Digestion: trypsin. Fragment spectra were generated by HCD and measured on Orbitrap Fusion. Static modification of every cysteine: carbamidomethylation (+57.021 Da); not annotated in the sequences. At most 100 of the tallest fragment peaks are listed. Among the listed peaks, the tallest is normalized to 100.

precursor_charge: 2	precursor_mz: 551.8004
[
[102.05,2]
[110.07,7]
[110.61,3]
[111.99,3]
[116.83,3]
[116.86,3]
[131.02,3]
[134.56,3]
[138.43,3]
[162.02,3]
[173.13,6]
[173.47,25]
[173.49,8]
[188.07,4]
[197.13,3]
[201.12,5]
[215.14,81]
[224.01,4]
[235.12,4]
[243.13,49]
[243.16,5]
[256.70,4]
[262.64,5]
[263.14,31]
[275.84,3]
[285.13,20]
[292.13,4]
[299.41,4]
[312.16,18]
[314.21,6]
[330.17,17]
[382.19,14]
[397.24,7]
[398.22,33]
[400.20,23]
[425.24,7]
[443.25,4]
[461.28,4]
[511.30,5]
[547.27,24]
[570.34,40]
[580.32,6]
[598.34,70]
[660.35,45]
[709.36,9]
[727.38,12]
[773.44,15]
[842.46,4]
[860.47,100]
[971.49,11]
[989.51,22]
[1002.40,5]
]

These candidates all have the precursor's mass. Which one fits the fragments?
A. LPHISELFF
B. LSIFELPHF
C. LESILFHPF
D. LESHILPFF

Choose C, LESILFHPF. Looking at matched b and y ions, we get 1 for A, 5 for B, 10 for C and 5 for D.

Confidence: very strong
Assignments:
imm E	102.05
imm H	110.07
internal SI-28	173.13
internal SI	201.12
a2	215.14
internal HP	235.12
b2	243.13
y2	263.14
internal FH	285.13
b3-18	312.16
internal SIL	314.21
b3	330.17
y3-18	382.19
internal LFH	398.22
y3	400.20
b4-18	425.24
b4	443.25
internal SILF	461.28
internal ILFH	511.30
y4	547.27
y5	660.35
y6	773.44
y7-18	842.46
y7	860.47
y8-18	971.49
y8	989.51